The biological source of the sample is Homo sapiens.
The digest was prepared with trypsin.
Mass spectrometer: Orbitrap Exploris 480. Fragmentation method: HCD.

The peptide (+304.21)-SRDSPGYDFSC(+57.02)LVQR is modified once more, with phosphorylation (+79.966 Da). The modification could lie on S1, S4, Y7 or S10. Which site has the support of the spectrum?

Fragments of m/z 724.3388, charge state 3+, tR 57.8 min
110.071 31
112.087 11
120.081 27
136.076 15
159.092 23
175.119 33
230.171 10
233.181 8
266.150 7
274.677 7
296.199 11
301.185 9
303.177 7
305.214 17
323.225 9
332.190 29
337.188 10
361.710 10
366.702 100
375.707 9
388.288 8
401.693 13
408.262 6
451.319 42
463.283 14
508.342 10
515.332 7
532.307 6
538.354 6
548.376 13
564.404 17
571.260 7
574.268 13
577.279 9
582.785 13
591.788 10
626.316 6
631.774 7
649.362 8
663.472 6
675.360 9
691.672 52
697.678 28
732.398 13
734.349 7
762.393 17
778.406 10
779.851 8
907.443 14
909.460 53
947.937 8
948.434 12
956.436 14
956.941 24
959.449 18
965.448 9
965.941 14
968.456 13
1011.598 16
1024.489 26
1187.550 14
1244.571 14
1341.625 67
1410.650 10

Site = S4; peptide = (+304.21)-SRDS(+79.97)PGYDFSC(+57.02)LVQR. Ion(s) b2 2+ at 274.677 and b3 2+ at 332.190: match for S4, no match for S1. Supporting ion data: y9 at 1187.550, y10 at 1244.571 and y11 at 1341.625. Fit: S4, not Y7. The assignment to S4 agrees with y7 at 909.460, y8 at 1024.489 and y11 at 1341.625, while the assignment to S10 does not.

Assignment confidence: almost certain
Fragment matches: 366.702 [b4-H3PO4 2+], 1341.625 [y11], 909.460 [y7], 691.672 [parent-H3PO4 3+], 175.119 [y1], 332.190 [b3 2+], 120.081 [Imm-F], 1024.489 [y8], 305.214 [tag ion], 762.393 [y6], 136.076 [Imm-Y], 1244.571 [y10], 1187.550 [y9], 732.398 [b4-H3PO4], 582.785 [b8-H3PO4 2+], 112.087 [Imm-R-NH3], 1410.650 [y12-H3PO4], 675.360 [y5], 779.851 [b11-H3PO4 2+], 303.177 [y2], 274.677 [b2 2+], 631.774 [b8 2+], 515.332 [y4]